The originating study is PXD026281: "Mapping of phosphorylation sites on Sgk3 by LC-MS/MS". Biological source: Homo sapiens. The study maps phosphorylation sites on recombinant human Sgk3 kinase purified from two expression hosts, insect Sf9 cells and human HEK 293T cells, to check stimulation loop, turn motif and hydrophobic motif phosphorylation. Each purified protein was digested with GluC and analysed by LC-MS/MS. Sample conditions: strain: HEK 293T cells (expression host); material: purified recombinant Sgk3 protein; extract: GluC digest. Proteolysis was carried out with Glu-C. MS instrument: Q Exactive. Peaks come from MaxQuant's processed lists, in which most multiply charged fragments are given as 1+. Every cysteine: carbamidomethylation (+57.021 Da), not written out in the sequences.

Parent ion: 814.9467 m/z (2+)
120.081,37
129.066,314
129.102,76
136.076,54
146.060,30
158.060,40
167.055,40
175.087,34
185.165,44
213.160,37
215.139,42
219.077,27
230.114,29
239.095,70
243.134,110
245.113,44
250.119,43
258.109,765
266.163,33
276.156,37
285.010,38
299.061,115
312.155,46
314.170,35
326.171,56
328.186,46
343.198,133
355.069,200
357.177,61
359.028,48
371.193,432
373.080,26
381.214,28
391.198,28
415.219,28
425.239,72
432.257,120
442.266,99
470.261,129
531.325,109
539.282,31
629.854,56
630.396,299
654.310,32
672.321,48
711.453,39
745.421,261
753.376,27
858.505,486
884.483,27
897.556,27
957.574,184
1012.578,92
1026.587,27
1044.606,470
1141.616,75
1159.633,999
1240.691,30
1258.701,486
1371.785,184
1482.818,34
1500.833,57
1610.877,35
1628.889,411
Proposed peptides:
1. GAELVDSVLDVVRKE, probability 99%
Modifications: none | Elemental formula: C70H121N19O25 | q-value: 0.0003 | Measured neutral mass: 1627.879 Da
Matched peaks:
* 276.156 = y2
* 432.257 = y3
* 531.325 = y4
* 630.396 = y5
* 745.421 = y6
* 858.505 = y7
* 957.574 = y8
* 1044.606 = y9
* 1159.633 = y10
* 1258.701 = y11
* 629.854 = y11++
* 1371.785 = y12
* 1500.833 = y13
* 129.066 = b2
* 258.109 = b3
* 371.193 = b4
* 470.261 = b5
* 672.321 = b7
* 1026.587 = y9-H2O
* 1141.616 = y10-H2O
* 1240.691 = y11-H2O
* 1482.818 = y13-H2O
* 654.310 = b7-H2O
* 753.376 = b8-H2O
* 230.114 = a3
* 343.198 = a4
* 442.266 = a5
* 1628.889 = p
* 185.165 = internal LV-CO
* 213.160 = internal LV
* 215.139 = internal EL-CO
* 243.134 = internal EL
* 314.170 = internal AEL
* 328.186 = internal LVD
* 415.219 = internal LVDS